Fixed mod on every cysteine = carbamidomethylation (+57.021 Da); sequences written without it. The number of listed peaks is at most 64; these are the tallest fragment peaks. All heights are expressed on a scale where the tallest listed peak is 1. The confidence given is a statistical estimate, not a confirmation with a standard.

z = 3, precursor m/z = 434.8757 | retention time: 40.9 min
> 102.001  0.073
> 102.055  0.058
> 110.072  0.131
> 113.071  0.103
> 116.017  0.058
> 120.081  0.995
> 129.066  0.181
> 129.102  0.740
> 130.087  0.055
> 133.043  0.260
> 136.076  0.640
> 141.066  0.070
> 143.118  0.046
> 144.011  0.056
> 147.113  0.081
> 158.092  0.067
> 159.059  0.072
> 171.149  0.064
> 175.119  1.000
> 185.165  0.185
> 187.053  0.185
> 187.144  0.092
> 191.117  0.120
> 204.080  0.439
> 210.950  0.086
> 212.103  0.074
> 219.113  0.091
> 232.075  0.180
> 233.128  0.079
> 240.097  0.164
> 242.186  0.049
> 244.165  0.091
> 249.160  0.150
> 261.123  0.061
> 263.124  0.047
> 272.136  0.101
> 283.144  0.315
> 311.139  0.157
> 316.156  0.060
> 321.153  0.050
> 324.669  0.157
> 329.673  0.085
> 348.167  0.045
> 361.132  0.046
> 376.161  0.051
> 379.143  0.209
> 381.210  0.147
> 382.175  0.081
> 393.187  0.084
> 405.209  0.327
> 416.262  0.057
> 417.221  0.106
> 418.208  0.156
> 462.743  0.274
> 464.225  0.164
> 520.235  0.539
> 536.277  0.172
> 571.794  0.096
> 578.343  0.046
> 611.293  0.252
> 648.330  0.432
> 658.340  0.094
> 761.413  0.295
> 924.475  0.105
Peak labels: 175.12 is y1 | 120.08 is imm(F) | 136.08 is imm(Y) | 520.24 is y4 | 204.08 is a2 | 648.33 is y5 | 405.21 is y3 | 283.14 is internal-FY-CO | 761.41 is y6 | 462.74 is y7^2 | 133.04 is a1 | 379.14 is b3 | 232.08 is b2 | 536.28 is y8^2 | 324.67 is y5^2 | 311.14 is internal-FY | 381.21 is y6^2 | 191.12 is internal-AF-CO | 924.48 is y7 | 571.79 is y9^2 | 219.11 is internal-AF | 382.18 is internal-AFY | 158.09 is y1-NH3 | 316.16 is y5-NH3^2 | 102.06 is imm(E) | 242.19 is internal-LK | 361.13 is b3-H2O
Peptide: CAFYLKDTER (99%)
Elemental formula: C57H87N15O18S | Cleavages seen: 8 of 9 | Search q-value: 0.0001 | From protein: Recombining binding protein suppressor of hairless (Rbpj, P31266) | Protein's organism: Mus musculus | Precursor neutral mass: 1301.605 Da | Order taken from the database: T8-E9

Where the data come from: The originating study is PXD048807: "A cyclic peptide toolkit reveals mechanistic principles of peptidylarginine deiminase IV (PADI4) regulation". The biological source of the sample is Mus musculus. The sample: strain: E14 mouse embryonic stem cells; material: cell lysate; genotype: stable expression of human PADI4; extract: cyclic peptide pull-down. Cleavage enzyme: trypsin. The instrument was Q Exactive, and the fragmentation method was HCD.